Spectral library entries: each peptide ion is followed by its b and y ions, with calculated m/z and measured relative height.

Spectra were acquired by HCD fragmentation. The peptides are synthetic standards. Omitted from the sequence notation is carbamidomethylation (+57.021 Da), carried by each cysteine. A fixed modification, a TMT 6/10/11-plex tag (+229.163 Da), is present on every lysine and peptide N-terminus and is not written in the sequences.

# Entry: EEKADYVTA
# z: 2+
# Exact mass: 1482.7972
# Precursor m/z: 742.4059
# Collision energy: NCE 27
191.103,5 [y2] 359.213,3 [b1] 458.779,3 [b4 2+] 488.255,3 [b2] 516.292,100 [b5 2+] 597.824,24 [b6 2+] 647.358,89 [b7 2+] 697.882,47 [b8 2+]
996.556,1 [y7] 1125.599,1 [y8] 1293.709,1 [b7]
$$$$

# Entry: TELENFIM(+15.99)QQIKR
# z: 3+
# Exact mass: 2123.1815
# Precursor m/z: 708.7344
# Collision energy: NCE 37
175.119,43 [y1] 266.692,4 [y2 2+] 323.234,4 [y3 2+] 331.218,20 [b1] 387.263,6 [y4 2+] 451.293,20 [y5 2+] 460.260,45 [b2] 524.810,4 [y6 2+]
532.377,8 [y2] 573.345,33 [b3] 581.352,2 [y7 2+] 645.461,6 [y3] 654.887,2 [y8 2+] 702.387,53 [b4] 711.908,10 [y9 2+] 773.519,8 [y4]
776.429,6 [y10 2+] 816.430,100 [b5] 832.971,8 [y11 2+] 897.493,6 [y12 2+] 901.578,16 [y5] 963.498,76 [b6] 975.542,18 [b12 2+] 1076.583,27 [b7]
1161.698,2 [y7] 1223.618,4 [b8]
$$$$

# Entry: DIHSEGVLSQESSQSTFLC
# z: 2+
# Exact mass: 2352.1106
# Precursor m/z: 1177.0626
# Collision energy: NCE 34
179.048,64 [y1] 292.133,46 [y2] 345.197,79 [b1] 439.201,9 [y3] 458.281,56 [b2] 584.314,20 [b9 2+] 595.340,77 [b3] 648.343,21 [b10 2+]
682.372,35 [b4] 712.865,49 [b11 2+] 756.381,30 [b12 2+] 799.897,14 [b13 2+] 811.415,46 [b5] 863.926,12 [b14 2+] 868.436,56 [b6] 907.442,9 [b15 2+]
967.505,100 [b7] 1080.589,84 [b8] 1167.621,19 [b9] 1295.679,15 [b10] 1424.722,15 [b11]
$$$$

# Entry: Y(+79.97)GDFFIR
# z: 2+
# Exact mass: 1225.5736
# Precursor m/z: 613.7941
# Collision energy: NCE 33
175.119,87 [y1] 288.203,15 [y2] 435.271,10 [y3] 473.200,6 [b1] 530.221,2 [b2] 582.340,87 [y4] 645.248,100 [b3] 697.367,2 [y5]
754.388,5 [y6] 792.317,29 [b4] 939.385,41 [b5] 1052.469,17 [b6]
$$$$

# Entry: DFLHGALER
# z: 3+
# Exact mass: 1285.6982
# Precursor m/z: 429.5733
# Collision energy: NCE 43
175.119,36 [y1] 304.162,4 [y2] 341.685,5 [y6 2+] 345.197,100 [b1] 371.708,6 [b4 2+] 400.219,9 [b5 2+] 417.246,4 [y3] 488.283,5 [y4]
492.266,46 [b2] 545.304,26 [y5] 605.350,14 [b3] 682.363,4 [y6]
$$$$

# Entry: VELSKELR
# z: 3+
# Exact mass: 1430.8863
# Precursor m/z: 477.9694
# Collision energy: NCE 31
175.119,28 [y1] 288.203,78 [y2] 458.281,11 [b2] 487.813,11 [y6 2+] 508.331,17 [b5 2+] 572.853,100 [b6 2+] 629.395,22 [b7 2+]
$$$$

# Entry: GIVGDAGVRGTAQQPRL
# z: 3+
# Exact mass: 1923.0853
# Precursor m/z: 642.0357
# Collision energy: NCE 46
132.102,3 [y1] 287.192,46 [b1] 288.203,4 [y2] 385.256,25 [y3] 400.276,57 [b2] 499.344,29 [b3] 513.314,5 [y4] 527.814,8 [b9 2+]
556.366,14 [b4] 606.849,7 [b11 2+] 627.357,32 [y12 2+] 641.373,12 [y5] 642.367,20 [b12 2+] 671.393,100 [b5] 706.396,14 [b13 2+] 712.410,15 [y6]
742.430,20 [b6] 770.426,8 [b14 2+] 799.451,37 [b7] 813.458,7 [y7] 818.952,5 [b15 2+] 870.479,28 [y8] 898.520,11 [b8]
$$$$